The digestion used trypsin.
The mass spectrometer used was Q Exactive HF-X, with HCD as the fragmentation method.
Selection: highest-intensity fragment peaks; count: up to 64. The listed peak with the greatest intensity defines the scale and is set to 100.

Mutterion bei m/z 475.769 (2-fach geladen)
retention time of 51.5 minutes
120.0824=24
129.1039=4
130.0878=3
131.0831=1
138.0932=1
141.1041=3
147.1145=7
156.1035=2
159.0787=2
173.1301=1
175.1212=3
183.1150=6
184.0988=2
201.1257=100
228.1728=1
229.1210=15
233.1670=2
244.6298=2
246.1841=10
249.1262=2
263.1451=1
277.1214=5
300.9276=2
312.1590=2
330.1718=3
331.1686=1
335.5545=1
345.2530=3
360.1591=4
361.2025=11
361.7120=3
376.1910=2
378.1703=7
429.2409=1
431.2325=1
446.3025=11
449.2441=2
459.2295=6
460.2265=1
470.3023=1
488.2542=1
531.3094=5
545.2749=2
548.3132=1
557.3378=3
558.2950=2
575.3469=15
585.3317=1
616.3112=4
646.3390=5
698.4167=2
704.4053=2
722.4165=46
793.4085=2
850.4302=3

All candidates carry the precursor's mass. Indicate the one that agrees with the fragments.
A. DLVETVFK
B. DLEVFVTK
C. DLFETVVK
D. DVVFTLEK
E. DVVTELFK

Pick C, DLFETVVK. Count of matched b and y ions: 4 for A, 4 for B, 9 for C, 1 for D and 1 for E.

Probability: 99%
Ion assignments:
120.08	imm F
129.10	y1-H2O
130.09	y1-NH3
147.11	y1
201.13	a2
228.17	y2-H2O
229.12	b2
246.18	y2
249.13	internal FE-CO
277.12	internal FE
312.16	internal ETV-H2O
330.17	internal ETV
345.25	y3
360.16	internal FET-H2O
361.71	y6++
376.19	b3
378.17	internal FET
429.24	internal ETVV
446.30	y4
557.34	y5-H2O
575.35	y5
704.41	y6-H2O
722.42	y6
Further peaks fit a co-eluting peptide: DLKIDLIAGPESR/3 at m/z 476.27, with y1 175.12, b4 470.30, y4 488.25, y5 545.27, b5 585.33, y6 616.31, b6 698.42